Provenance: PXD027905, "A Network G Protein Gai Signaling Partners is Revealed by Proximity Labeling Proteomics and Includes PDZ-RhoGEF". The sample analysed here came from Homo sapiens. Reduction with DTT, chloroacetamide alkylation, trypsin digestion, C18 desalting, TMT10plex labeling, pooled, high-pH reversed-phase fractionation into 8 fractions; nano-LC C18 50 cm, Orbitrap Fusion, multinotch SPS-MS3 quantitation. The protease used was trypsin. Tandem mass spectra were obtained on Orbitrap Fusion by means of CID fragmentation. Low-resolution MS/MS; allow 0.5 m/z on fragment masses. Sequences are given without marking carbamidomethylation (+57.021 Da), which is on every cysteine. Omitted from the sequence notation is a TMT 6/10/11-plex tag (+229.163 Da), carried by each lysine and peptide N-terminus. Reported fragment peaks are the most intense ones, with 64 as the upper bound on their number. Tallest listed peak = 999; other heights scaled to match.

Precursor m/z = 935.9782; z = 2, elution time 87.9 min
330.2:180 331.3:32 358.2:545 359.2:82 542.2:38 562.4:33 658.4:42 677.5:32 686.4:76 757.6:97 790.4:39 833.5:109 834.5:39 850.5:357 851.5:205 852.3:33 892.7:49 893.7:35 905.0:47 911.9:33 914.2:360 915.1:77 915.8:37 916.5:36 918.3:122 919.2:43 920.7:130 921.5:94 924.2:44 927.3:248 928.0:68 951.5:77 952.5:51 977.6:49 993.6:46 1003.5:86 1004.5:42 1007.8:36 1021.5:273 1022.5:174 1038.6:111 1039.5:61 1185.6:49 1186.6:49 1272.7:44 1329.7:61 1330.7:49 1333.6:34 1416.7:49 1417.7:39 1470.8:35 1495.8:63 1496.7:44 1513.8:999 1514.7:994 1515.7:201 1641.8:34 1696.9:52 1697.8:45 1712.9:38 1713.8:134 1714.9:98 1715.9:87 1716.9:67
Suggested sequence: QPSGSFSTPGSATYVR
Confidence: near certain
PTMs: only the fixed ones
Mass error: -0.3 ppm
Share of listed intensity explained: 72%
Bond coverage: 9 of 15
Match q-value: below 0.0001
Protein: Signal-induced proliferation-associated 1-like protein 3 (SIPA1L3, O60292)
Position in protein: 1156-1171
Protein's organism: Homo sapiens
Neutral mass: 1869.942 Da
Residues whose order the peaks leave open: P2-S3, P9-A12, T13-V15
Labelled peaks: y15 (1513.8), y15 M+1 (1514.7), b1 (358.2), y8 (850.5), b8 (1021.5), precursor-H2O 2+ (927.3), y8 M+1 (851.5), a1 (330.2), b8 M+1 (1022.5), b7 (920.7), y10 (1038.6), b6 (833.5), y15 2+ (757.6), b7 M+1 (921.5), b8-H2O (1003.5), b1 M+1 (359.2), y9 (951.5), b5 (686.4), y15-H2O (1495.8), y13 (1329.7), y10 M+1 (1039.5), b15 (1696.9), y9 M+1 (952.5), y13 M+1 (1330.7), y11 (1185.6), a8 (993.6), b15 M+1 (1697.8), y12 (1272.7), a5 (658.4), b6 M+1 (834.5), b3 (542.2), b12 (1333.6)